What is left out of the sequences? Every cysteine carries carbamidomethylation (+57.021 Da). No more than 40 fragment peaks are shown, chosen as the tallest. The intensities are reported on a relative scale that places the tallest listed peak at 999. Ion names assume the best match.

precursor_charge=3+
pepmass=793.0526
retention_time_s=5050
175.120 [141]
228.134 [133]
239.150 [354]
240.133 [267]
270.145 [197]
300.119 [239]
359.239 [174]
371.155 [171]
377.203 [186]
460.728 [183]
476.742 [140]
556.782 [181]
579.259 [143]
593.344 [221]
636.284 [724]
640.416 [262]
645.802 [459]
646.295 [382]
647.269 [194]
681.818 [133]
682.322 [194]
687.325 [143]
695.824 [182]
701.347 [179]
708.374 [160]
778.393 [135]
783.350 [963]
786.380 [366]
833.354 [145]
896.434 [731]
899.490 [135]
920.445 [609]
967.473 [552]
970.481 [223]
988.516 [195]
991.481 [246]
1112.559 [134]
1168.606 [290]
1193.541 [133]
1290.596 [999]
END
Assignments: 175.120 y(1); 300.119 internal PSD; 359.239 y(3); 371.155 internal PSDA; 460.728 y(8)²⁺; 593.344 y(5); 645.802 y(12)²⁺; 701.347 b(7); 708.374 y(6); 920.445 y(8); 970.481 b(10)-H2O; 991.481 y(9); 1193.541 y(11); 1290.596 y(12)
Hits:
* EDKGTGIVTSVPSDAPDDYAALR, 90%
Modifications: none | Elemental formula: C101H161N27O39 | Theoretical neutral mass: 2376.1445 Da | Share of listed intensity explained: 36% | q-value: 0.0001 | Protein match: leucine--tRNA ligase (NEMVEDRAFT_v1g107058, A7S766) | Location: 255-277 | Species: Nematostella vectensis

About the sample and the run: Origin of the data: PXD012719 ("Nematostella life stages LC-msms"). The sample was obtained from Nematostella vectensis. Cleaved with trypsin. Instrument used: Q Exactive. Fragmentation used: HCD.